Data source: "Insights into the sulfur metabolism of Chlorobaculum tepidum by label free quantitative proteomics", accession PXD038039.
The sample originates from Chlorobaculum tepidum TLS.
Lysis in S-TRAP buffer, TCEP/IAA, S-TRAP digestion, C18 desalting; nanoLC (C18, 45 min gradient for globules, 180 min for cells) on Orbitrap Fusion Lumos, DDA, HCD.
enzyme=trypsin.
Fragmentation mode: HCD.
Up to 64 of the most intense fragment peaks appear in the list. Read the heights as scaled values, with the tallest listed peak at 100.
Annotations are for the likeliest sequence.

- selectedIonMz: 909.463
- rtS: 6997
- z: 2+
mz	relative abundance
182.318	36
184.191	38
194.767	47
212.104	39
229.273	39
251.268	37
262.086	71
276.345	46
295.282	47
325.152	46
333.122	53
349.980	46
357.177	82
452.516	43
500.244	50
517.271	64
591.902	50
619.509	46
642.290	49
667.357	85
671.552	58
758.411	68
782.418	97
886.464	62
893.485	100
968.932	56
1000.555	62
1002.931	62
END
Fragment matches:
517.271 y5
758.411 y8 +GAI
886.464 y9 +Q
357.177 b3 +IEN
500.244 y5-NH3
642.290 b6-CH4SO
Assignment: IENMAM[Oxidation]LLQGAINAQGK, leaning; IENM[Oxidation]AMLLQGAINAQGK, doubtful
The doubt is over which residue is modified.
From protein: ATP phosphoribosyltransferase (hisG, Q8KB10)
Precursor neutral mass: 1816.911 Da